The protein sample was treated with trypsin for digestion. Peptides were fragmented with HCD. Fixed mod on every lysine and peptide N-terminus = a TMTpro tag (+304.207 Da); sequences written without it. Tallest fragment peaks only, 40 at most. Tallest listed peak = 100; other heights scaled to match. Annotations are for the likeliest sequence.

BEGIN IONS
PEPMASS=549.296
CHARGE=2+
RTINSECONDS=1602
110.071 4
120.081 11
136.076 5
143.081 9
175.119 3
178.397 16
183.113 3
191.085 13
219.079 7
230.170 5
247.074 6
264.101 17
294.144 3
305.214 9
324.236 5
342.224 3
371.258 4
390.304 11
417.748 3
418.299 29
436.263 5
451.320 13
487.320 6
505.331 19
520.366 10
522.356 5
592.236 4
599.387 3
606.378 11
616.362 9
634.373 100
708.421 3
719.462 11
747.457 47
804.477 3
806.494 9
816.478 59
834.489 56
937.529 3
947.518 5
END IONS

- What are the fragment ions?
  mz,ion
264.101,y2
418.299,b1
505.331,b2
634.373,b3
747.457,b4
834.489,b5
247.074,y2-NH3
487.320,b2-H2O
616.362,b3-H2O
816.478,b5-H2O
947.518,b6-H2O
390.304,a1
606.378,a3
719.462,a4
806.494,a5
191.085,int SM-CO
219.079,int SM
305.214,tag ion

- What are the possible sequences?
  ISELSMN
Confidence: 0.95

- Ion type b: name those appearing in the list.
  b1, b2, b3, b4 and b5.

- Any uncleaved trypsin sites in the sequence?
  Zero.

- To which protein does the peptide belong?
  Large ribosomal subunit protein bL21m (MRPL49, P40858), residues 155 to 161.

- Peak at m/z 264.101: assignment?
  For m/z 264.101, the assignment is y2: the last 2 residues (MN), charge 1+.